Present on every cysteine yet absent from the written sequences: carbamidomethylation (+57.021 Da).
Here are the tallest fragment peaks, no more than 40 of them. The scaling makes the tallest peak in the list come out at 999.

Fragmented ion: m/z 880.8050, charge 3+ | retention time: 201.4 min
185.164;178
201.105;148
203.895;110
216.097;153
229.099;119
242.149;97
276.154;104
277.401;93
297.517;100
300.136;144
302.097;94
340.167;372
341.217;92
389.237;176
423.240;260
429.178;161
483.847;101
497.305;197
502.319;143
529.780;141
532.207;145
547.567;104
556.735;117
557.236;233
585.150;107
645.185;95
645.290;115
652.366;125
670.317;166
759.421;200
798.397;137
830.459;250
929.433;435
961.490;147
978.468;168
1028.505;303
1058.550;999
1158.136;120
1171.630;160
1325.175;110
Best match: VLQGVN[+0.9840]GEMVLSQLLPMAEQLLEK
Certainty: good
Mods: deamidation on N6; Monoisotopic mass: 2639.3914 Da; Precursor error: +0.7 ppm; Share of listed intensity explained: 69%; Backbone bonds with an ion: 13 of 23; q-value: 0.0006; From protein: HEAT repeat-containing protein 1 (HEATR1, Q9H583); Observed mass: 2639.393 Da
Identified fragments: 276.154 (y2+ +EK) | 389.237 (y3+ +L) | 502.319 (y4+ +L) | 759.421 (y6+ +EQ) | 830.459 (y7+ +A) | 961.490 (y8+ +M) | 1058.550 (y9+ +P) | 529.780 (y9++) | 1171.630 (y10+ +L) | 341.217 (b3+ +VLQ) | 497.305 (b5+ +GV) | 798.397 (b8+ +N[+0.9840]GE) | 929.433 (b9+ +M) | 1028.505 (b10+ +V) | 185.164 (a2+) | 201.105 (internal-PM-CO) | 216.097 (internal-SQ) | 229.099 (internal-PM) | 242.149 (internal-LQ) | 300.136 (internal-PMA) | 302.097 (internal-N[+0.9840]GE) | 429.178 (internal-PMAE) | 557.236 (internal-PMAEQ) | 670.317 (internal-PMAEQL)

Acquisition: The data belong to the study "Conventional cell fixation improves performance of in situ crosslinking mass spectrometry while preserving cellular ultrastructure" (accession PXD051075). The study covers Escherichia coli and Homo sapiens. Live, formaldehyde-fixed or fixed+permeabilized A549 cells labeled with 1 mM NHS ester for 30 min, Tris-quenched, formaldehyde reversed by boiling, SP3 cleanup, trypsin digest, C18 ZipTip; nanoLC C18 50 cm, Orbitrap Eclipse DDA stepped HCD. The sample: strain: A549; material: cells; treatment: 4% formaldehyde fixation + 0.1% Triton X-100 permeabilization; dose: 1 mM labeling reagent; time: 30 min labeling; medium: Ham's F-12K with 10% FBS. Digestion protease: trypsin. Instrument = Orbitrap Eclipse; fragmentation = HCD.